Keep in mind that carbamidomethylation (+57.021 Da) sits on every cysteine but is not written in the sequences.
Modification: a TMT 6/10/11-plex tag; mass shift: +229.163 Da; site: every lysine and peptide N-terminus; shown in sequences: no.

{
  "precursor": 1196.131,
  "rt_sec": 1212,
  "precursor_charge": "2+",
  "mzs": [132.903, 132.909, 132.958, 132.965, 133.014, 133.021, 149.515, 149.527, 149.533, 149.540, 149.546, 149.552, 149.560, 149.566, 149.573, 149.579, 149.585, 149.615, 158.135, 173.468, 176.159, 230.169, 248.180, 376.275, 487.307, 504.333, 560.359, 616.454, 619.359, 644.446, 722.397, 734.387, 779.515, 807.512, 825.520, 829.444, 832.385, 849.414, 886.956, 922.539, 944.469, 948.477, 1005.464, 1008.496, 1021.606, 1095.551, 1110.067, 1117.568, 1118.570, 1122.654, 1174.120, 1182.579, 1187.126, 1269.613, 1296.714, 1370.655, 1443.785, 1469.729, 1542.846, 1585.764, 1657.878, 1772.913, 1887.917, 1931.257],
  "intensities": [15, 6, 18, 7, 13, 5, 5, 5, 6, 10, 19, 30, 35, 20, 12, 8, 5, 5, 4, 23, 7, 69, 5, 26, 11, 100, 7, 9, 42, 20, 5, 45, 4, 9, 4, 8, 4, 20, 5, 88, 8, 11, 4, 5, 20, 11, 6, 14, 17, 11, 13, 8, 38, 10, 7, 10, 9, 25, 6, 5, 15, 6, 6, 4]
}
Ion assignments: y1 +K at 376.275; y2 +Q at 504.333; y3 +D at 619.359; y4 +D at 734.387; y5 +D at 849.414; y6 +V at 948.477; y7 +F at 1095.551; y8 +S at 1182.579; y9 +S at 1269.613; y10 +T at 1370.655; y11 +V at 1469.729; b2 +GK at 644.446; b3 +Y at 807.512; b4 +D at 922.539; b5 +V at 1021.606; b6 +T at 1122.654; b8 +SS at 1296.714; b9 +F at 1443.785; b9^2+ at 722.397; b10 +V at 1542.846; b11 +D at 1657.878; b11^2+ at 829.444; b12 +D at 1772.913; b12^2+ at 886.956; b13 +D at 1887.917; b13^2+ at 944.469; b14^2+ +Q at 1008.496; y2-NH3 at 487.307; y5-NH3 at 832.385; a2 at 616.454; a3 at 779.515; precursor-H2O^2+ at 1187.126; intact tag at 230.169
Matches:
1) GKYDVTSSFVDDDQK	99%
Formula: C97[13C]12H170N21[15N]3O35; Theoretical neutral mass: 2390.2574 Da; Bond coverage: 13 of 14; Protein: Rho GDP-dissociation inhibitor-like protein (CTHT_0036910, G0S7N0); Position in protein: 196-210; Species: Chaetomium thermophilum; Observed mass: 2390.247 Da

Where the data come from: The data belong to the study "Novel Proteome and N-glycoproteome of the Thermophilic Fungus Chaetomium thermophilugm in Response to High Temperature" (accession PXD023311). The biological material was derived from Thermochaetoides thermophila. Proteins were cut into peptides with trypsin. Instrument: Q Exactive Plus; fragmentation: HCD.